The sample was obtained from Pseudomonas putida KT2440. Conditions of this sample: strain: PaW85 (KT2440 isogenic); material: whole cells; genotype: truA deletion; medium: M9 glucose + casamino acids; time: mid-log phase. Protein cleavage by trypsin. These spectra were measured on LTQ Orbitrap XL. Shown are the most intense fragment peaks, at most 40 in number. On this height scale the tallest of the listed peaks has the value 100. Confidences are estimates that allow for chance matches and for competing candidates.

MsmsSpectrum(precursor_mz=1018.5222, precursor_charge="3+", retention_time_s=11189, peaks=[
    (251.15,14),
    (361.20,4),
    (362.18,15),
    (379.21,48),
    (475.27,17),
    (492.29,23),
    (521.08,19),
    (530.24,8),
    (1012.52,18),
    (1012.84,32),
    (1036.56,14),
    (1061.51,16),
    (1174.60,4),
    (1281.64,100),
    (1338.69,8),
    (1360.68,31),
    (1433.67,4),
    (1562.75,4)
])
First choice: QLHIPLGDVSVGKFSDGEISTEINENVR - low
Labelled peaks: {"y9": 1061.51, "y10": 1174.60, "y12": 1360.68, "y14": 1562.75, "y24++": 1281.64, "b3": 379.21, "b4": 492.29, "b3-H2O": 361.20, "b3-NH3": 362.18, "b4-NH3": 475.27, "precursor-H2O+++": 1012.52, "precursor-NH3+++": 1012.84, "int. LH": 251.15}